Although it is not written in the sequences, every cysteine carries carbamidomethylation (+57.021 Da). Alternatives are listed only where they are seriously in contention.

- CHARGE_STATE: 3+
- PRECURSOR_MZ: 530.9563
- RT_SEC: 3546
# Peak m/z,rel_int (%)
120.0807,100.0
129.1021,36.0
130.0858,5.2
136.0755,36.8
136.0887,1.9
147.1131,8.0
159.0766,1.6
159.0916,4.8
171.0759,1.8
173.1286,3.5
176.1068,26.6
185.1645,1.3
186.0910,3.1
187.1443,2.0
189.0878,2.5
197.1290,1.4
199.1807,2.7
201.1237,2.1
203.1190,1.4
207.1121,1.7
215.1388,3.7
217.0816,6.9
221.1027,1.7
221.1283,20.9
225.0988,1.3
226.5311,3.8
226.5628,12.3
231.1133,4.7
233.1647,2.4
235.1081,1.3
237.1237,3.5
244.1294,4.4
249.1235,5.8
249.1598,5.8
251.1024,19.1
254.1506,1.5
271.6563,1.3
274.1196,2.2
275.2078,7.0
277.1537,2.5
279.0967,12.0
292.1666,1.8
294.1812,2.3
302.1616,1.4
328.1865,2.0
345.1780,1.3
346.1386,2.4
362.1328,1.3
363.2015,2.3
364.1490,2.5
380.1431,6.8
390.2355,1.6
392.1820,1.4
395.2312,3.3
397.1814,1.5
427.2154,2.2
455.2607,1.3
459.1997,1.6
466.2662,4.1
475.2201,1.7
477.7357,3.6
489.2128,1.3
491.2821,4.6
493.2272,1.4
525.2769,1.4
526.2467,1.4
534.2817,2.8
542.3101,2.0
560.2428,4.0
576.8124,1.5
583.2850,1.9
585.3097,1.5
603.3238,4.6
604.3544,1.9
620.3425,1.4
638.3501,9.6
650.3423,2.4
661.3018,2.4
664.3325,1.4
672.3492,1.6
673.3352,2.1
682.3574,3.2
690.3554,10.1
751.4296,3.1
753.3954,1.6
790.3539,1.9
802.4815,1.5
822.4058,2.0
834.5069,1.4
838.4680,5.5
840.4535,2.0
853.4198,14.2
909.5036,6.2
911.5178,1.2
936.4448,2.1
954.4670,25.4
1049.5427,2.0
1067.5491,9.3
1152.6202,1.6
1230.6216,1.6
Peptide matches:
* YKFSGVASLFTDKK (99%)
Mods: none; Explained intensity: 45%; Bond coverage: 11 of 13; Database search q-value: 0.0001; Protein's organism: Fervidobacterium pennivorans
Peak identities: 147.1131 y1, 275.2078 y2, 390.2355 y3, 491.2821 y4, 638.3501 y5, 751.4296 y6, 838.4680 y7, 909.5036 y8, 455.2607 y8^2, 1152.6202 y11, 576.8124 y11^2, 650.3423 y12^2, 292.1666 b2, 583.2850 b5, 682.3574 b6, 753.3954 b7, 129.1021 y1-18, 130.0858 y1-17, 620.3425 y5-18, 664.3325 b6-18, 822.4058 b8-18, 525.2769 p-17^3, 244.1294 int SGV, 345.1780 int TDK, 363.2015 int KFS, 120.0807 imm(F), 136.0755 imm(Y)
Probable co-eluting peptide: FTDYLTYSHATFK [z=3] - 249.1235 b2, 294.1812 y2, 364.1490 b3, 395.2312 y3, 466.2662 y4, 603.3238 y5, 690.3554 y6, 853.4198 y7, 954.4670 y8, 1067.5491 y9, 1230.6216 y10

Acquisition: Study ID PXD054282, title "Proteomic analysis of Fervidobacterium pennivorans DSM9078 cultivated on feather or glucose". The specimen is from Fervidobacterium pennivorans DSM 9078. Recorded for this sample: strain: DSM 9078; genome: CP003260. Proteolytic enzyme: trypsin. Data were collected on Orbitrap Exploris 480.